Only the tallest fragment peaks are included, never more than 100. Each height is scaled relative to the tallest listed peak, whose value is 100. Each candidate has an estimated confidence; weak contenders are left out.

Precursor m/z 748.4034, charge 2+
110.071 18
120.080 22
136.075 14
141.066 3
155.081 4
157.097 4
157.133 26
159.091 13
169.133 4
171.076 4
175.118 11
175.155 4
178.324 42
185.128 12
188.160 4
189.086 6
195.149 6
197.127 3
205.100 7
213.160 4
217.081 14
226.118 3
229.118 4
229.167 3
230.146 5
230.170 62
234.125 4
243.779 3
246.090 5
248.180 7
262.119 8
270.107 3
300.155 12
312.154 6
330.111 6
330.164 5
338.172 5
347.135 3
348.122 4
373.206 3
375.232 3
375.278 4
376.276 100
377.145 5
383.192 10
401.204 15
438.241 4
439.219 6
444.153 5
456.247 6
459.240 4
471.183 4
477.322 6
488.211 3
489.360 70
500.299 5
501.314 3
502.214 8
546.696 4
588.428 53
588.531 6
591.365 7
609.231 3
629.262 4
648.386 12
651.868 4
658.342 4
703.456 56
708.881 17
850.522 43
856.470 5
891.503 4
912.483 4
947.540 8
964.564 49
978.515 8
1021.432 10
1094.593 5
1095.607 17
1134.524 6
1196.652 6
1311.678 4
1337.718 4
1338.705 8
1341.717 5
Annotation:
  376.276 y1+
  489.360 y2+
  588.428 y3+
  703.456 y4+
  850.522 y5+
  964.564 y6+
  1095.607 y7+
  1196.652 y8+
  1311.678 y9+
  185.128 b2+
  300.155 b3+
  401.204 b4+
  947.540 y6-NH3+
  383.192 b4-H2O+
  629.262 b6-NH3+
  157.133 a2+
  373.206 a4+
  189.086 internal DT-CO
  213.160 internal VI
  217.081 internal DT
  229.118 internal LD
  234.125 internal NF-CO
  246.090 internal MN
  262.119 internal NF
  312.154 internal LDT-H2O
  330.111 internal DTM-H2O
  330.164 internal LDT
  348.122 internal DTM
  377.145 internal NFD
  120.080 immonium F
  230.170 whole tag
Candidate sequences:
#1 ALDTMNFDVIK(tmt) | high
PTMs: a TMT 6/10/11-plex tag on K11
Formula: C64[13C]4H111N14[15N]O20S
Precursor mass error: -2.2 ppm
Explained intensity: 65%
Bond coverage: 9 of 10
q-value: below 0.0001
Precursor neutral mass: 1494.792 Da
Order not fixed by the main ion series: A1-L2

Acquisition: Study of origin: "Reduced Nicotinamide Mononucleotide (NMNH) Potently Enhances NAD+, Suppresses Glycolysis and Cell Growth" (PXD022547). Species of origin: Homo sapiens. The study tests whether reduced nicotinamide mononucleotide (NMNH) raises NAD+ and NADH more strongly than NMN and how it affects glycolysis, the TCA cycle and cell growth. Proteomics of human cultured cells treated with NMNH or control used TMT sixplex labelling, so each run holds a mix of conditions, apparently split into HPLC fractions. Conditions of this sample: material: cultured cells. Cleaved with trypsin. MS/MS on Orbitrap Fusion Lumos, fragmentation by HCD.